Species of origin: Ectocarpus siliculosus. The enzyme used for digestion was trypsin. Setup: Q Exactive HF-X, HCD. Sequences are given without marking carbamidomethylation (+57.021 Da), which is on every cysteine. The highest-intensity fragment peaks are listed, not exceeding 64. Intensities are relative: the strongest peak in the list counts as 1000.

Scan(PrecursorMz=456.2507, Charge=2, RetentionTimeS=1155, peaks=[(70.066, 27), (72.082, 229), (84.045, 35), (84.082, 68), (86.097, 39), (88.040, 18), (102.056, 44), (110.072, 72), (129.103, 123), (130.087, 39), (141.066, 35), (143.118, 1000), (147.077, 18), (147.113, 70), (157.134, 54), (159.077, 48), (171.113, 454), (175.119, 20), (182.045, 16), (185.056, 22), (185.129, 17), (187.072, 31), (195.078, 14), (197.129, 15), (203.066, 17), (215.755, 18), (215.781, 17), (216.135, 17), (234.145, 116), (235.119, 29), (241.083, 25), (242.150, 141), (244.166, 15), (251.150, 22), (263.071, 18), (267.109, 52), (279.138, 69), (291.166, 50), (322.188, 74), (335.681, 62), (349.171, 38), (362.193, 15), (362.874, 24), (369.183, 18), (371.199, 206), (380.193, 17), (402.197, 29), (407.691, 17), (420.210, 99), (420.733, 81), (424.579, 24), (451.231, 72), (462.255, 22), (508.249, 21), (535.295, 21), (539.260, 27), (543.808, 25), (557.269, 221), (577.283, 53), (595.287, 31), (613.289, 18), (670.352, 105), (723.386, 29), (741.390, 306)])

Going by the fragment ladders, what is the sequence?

In neutral form, the 2+ precursor at m/z 456.2507 has a mass of 910.487 Da.

y ions, from the C-terminus, starting at water plus a proton (19.018):
y1 147.113: +128.095 = K
y2 234.145: +87.032 = S
y3 291.166: +57.021 = G
y4 420.210: +129.044 = E
y5 557.269: +137.059 = H
y6 670.352: +113.083 = L/I
y7 741.390: +71.038 = A
Remaining mass between the last y ion and MH+: 170.10 = possibly A + V, or G + L/I (order not shown)

The b ladder begins at 1.007 (a proton) and is read from the N-terminus:
b2 171.113: +170.106 = possibly A + V, or G + L/I (order not shown)
b3 242.150: +71.037 = A

Reading, N- to C-terminus: {170.106}ALHEGSK (unresolved stretches are given as masses). Any L could be I.

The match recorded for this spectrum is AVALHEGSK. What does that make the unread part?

- AV: calculated 170.106, observed 170.106
The peptide's calculated mass is 910.487 Da.

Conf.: 99%
Fragment assignments: y1 at 147.11, y2 at 234.15, y3 at 291.17, y4 at 420.21, y5 at 557.27, y5²⁺ at 279.14, y6 at 670.35, y6²⁺ at 335.68, y7 at 741.39, y7²⁺ at 371.20, y8²⁺ at 420.73, b2 at 171.11, b3 at 242.15, y1-H2O at 129.10, y1-NH3 at 130.09, y2-H2O at 216.14, y4-H2O at 402.20, y5-H2O at 539.26, y7-H2O at 723.39, y7-H2O²⁺ at 362.19, a2 at 143.12, internal AL-CO at 157.13, internal EG-CO at 159.08, internal AL at 185.13, internal EG at 187.07, internal LH at 251.15, internal HE at 267.11, internal ALH at 322.19, internal LHE at 380.19, internal ALHE at 451.23, Imm-V at 72.08, Imm-E-H2O at 84.05, Imm-K-NH3 at 84.08, Imm-L/I at 86.10, Imm-E at 102.06, Imm-H at 110.07